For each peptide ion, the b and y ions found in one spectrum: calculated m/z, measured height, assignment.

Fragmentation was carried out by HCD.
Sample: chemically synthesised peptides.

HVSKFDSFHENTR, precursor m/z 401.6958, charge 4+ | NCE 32
[519.252, 999] "y4"
[237.135, 860] "b2"
[402.193, 794] "y6^2"
[503.223, 791] "y8^2"
[328.659, 777] "y5^2"
[390.210, 564] "y3"
[445.709, 458] "y7^2"
[656.311, 410] "y5"
[576.757, 370] "y9^2"
[175.119, 294] "y1"
[324.167, 200] "b3"
[300.169, 167] "b5^2"
[276.167, 132] "y2"
[684.321, 130] "y11^2"
[357.682, 121] "b6^2"
[543.262, 114] "b9^2"
[456.549, 98] "y11^3"
[362.510, 86] "b9^3"
[803.379, 78] "y6"
[452.262, 73] "b4"
[474.732, 68] "b8^2"
[890.411, 65] "y7"
[640.805, 60] "y10^2"
[489.572, 51] "y12^3"
[714.357, 44] "b6"
[1005.438, 40] "y8"
[427.539, 38] "y10^3"
[226.634, 37] "b4^2"

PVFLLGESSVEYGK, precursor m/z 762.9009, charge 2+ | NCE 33
[344.197, 999] "b3"
[197.128, 862] "b2"
[955.437, 755] "y9"
[1068.521, 450] "y10"
[457.281, 446] "b4"
[367.198, 294] "y3"
[496.240, 255] "y4"
[1328.673, 251] "y12"
[769.373, 192] "y7"
[204.134, 189] "y2"
[1181.605, 188] "y11"
[147.113, 158] "y1"
[682.341, 120] "y6"
[898.415, 113] "y8"
[595.309, 77] "y5"
[570.365, 69] "b5"
[478.222, 69] "y9^2"
[1427.742, 52] "y13"
[756.429, 27] "b7"

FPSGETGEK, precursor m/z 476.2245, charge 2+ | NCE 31
[402.690, 999] "y8^2"
[707.321, 817] "y7"
[804.373, 344] "y8"
[620.289, 212] "y6"
[434.225, 102] "y4"
[245.128, 90] "b2"
[147.113, 72] "y1"
[333.177, 40] "y3"
[563.267, 24] "y5"
[276.155, 21] "y2"
[332.160, 19] "b3"
[354.164, 5] "y7^2"

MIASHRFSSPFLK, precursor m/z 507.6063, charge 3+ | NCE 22
[638.844, 999] "y11^2"
[695.385, 243] "y12^2"
[245.132, 121] "b2"
[603.325, 91] "y10^2"
[687.853, 34] "b12^2"
[631.311, 30] "b11^2"
[559.809, 20] "y9^2"
[147.113, 18] "y1"
[316.169, 16] "b3"
[491.279, 11] "y8^2"
[509.250, 10] "b9^2"
[348.684, 9] "b6^2"
[825.451, 6] "y7"
[1017.493, 4] "b9"
[260.197, 4] "y2"
[678.382, 3] "y6"

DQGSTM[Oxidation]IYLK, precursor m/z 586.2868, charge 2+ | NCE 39
[423.260, 999] "y3"
[147.113, 985] "y1"
[244.093, 861] "b2"
[260.197, 692] "y2"
[536.344, 362] "y4"
[928.481, 298] "y8"
[301.114, 221] "b3"
[683.380, 123] "y5"
[784.427, 121] "y6"
[871.459, 115] "y7"

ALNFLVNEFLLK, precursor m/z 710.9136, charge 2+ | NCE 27
[862.503, 999] "y7"
[975.587, 759] "y8"
[763.435, 524] "y6"
[299.171, 517] "b3"
[1122.656, 342] "y9"
[446.240, 324] "b4"
[1236.699, 289] "y10"
[185.128, 289] "b2"
[559.324, 123] "b5"
[260.197, 117] "y2"
[147.113, 108] "y1"
[520.349, 99] "y4"
[373.281, 83] "y3"
[649.392, 72] "y5"
[618.853, 43] "y10^2"
[658.392, 38] "b6"
[561.832, 26] "y9^2"
[901.478, 15] "b8"
[1048.546, 13] "b9"
[675.395, 12] "y11^2"
[1161.630, 11] "b10"
[431.755, 4] "y7^2"
[1274.714, 4] "b11"

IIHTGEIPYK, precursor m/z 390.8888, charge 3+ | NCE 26
[407.229, 999] "y3"
[651.346, 916] "b6"
[147.113, 594] "y1"
[529.287, 539] "y9^2"
[204.118, 325] "y3^2"
[472.745, 238] "y8^2"
[310.176, 201] "y2"
[807.425, 177] "y7"
[227.175, 122] "b2"
[431.245, 109] "b8^2"
[326.177, 105] "b6^2"
[364.234, 97] "b3"
[522.303, 89] "b5"
[465.282, 83] "b4"

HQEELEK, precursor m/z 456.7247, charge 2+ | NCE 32
[147.113, 999] "y1"
[524.210, 769] "b4"
[266.125, 583] "b2"
[775.383, 538] "y6"
[637.294, 532] "b5"
[766.337, 421] "b6"
[647.325, 270] "y5"
[276.155, 268] "y2"
[389.239, 90] "y3"

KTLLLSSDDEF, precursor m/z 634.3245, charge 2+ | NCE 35
[166.086, 999] "y1"
[569.402, 280] "b5"
[456.318, 194] "b4"
[973.520, 174] "b9"
[343.234, 90] "b3"
[1102.563, 87] "b10"
[656.434, 64] "b6"
[230.150, 53] "b2"
[858.493, 49] "b8"
[295.129, 25] "y2"
[743.466, 24] "b7"
[410.156, 15] "y3"
[699.247, 13] "y6"
[612.215, 10] "y5"
[812.331, 10] "y7"
[328.721, 3] "b6^2"